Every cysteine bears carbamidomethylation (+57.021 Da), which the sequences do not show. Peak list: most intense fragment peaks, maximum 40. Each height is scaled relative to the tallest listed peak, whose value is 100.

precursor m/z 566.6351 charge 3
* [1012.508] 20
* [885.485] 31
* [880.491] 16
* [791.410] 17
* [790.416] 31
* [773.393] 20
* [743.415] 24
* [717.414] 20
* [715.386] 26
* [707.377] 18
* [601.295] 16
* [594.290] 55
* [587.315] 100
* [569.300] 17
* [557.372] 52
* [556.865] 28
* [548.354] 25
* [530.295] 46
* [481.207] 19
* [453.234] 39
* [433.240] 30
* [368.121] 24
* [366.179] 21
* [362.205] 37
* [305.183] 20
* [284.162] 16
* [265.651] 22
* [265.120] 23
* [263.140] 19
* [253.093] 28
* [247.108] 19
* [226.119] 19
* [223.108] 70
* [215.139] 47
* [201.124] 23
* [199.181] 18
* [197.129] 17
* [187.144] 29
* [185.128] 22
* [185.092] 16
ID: ILDHDITFGVGPAGTGK
Match confidence: secure, 99%
Mods: none; Calculated monoisotopic mass: 1696.8784 Da; Explained intensity: 46%; Bond coverage: 9 of 16; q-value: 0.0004; Measured neutral mass: 1696.883 Da; Order not shown by the fragments: I1-D5, T7-F8, T15-K17
Marked peaks:
305.18  y3
362.21  y4
433.24  y5
530.30  y6
265.65  y6 2+
587.32  y7
743.42  y9
594.29  b5
707.38  b6
1012.51  b9
569.30  y7-H2O
790.42  b7-H2O
199.18  a2
226.12  int GPA
366.18  int LDH
368.12  int DHD
481.21  int LDHD

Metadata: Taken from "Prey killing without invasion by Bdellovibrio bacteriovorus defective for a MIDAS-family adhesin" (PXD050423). Recorded for this sample: organism: Escherichia coli prey with Bdellovibrio bacteriovorus predator; strain: B. bacteriovorus HD100 Δbd0875 on E. coli S17-1; material: empty bdelloplasts enriched by Percoll gradient; genotype: predator deletion of bd0875 (MIDAS adhesin). Proteins were subjected to digestion with trypsin. MS instrument: Q Exactive | fragmentation: HCD.